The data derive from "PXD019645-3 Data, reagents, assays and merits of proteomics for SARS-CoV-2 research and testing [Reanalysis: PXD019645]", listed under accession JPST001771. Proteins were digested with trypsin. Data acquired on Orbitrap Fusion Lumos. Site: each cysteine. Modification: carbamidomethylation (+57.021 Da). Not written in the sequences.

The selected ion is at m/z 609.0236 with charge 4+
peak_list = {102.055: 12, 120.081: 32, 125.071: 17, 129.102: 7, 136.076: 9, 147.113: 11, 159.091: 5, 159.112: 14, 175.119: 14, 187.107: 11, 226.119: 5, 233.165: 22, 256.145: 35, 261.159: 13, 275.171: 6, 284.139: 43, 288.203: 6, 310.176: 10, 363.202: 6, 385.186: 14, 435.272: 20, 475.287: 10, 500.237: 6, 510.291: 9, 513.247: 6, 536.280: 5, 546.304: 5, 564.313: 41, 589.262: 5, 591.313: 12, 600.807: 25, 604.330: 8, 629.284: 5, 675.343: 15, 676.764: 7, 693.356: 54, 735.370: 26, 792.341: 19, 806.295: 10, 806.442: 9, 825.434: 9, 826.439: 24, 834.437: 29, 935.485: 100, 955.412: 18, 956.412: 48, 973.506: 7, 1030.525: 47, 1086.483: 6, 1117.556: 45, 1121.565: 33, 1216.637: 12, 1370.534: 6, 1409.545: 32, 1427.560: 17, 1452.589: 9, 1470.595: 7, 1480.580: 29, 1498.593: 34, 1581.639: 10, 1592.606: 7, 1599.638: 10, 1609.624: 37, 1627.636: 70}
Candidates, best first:
1. ECDHSNNDRLEGAEIEEFLR (strong)
Modified residues: only the fixed ones
Chemical formula: C99H153N31O39S
Calculated mass: 2432.0663 Da
Precursor error: -0.4 ppm
Explained intensity: 48%
Bonds covered: 9 of 19
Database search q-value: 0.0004
Neutral mass: 2432.065 Da
Residues the ladder does not order: E1-E11
Peaks accounted for:
175.119: y1
288.203: y2
435.272: y3
564.313: y4
693.356: y5
806.442: y6
935.485: y7
1370.534: b11
1427.560: b12
1498.593: b13
1627.636: b14
546.304: y4-H2O
675.343: y5-H2O
676.764: b11-H2O²⁺
1409.545: b12-H2O
1480.580: b13-H2O
1609.624: b14-H2O
102.055: a1
1470.595: a13
1599.638: a14
233.165: internal FL-CO
261.159: internal FL
120.081: imm F